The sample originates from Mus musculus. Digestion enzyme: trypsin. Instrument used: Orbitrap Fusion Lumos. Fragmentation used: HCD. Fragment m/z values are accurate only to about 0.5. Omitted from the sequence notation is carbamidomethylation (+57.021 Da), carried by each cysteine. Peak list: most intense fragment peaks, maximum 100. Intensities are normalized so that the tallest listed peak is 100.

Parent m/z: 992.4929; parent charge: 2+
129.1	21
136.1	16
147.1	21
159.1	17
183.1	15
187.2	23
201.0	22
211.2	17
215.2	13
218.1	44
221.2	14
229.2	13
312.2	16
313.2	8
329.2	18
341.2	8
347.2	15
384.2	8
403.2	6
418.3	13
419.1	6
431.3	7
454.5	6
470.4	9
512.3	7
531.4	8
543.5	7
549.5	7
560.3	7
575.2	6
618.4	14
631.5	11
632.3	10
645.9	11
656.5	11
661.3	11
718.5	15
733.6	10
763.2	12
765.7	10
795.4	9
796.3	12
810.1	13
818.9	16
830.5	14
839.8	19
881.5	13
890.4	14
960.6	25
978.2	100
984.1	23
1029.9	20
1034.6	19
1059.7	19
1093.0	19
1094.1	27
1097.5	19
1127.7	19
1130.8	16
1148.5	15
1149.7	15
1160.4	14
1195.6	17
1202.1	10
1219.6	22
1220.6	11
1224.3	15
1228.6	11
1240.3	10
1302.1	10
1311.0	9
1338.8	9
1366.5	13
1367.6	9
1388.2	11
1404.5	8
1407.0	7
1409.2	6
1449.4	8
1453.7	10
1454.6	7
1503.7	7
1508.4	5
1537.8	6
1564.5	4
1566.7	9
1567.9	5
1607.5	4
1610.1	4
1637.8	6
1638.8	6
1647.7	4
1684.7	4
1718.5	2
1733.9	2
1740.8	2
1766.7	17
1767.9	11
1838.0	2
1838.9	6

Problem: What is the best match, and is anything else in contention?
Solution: MLMGEVMREAAFSLAEAK
Reliability: firm, 99%
Next best: none close

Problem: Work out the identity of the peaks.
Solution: 147.1 y1, 218.1 y2, 347.2 y3, 418.3 y4, 531.4 y5, 618.4 y6, 454.5 y9 2+, 661.3 b6, 1148.5 b10, 1219.6 b11, 1366.5 b12, 1453.7 b13, 1566.7 b14, 1637.8 b15, 1766.7 b16, 1838.0 b17, 129.1 y1-H2O, 201.0 y2-NH3, 329.2 y3-H2O, 890.4 y9-NH3, 1220.6 b11 M+1, 1367.6 b12 M+1, 1454.6 b13 M+1, 1567.9 b14 M+1, 1638.8 b15 M+1, 1767.9 b16 M+1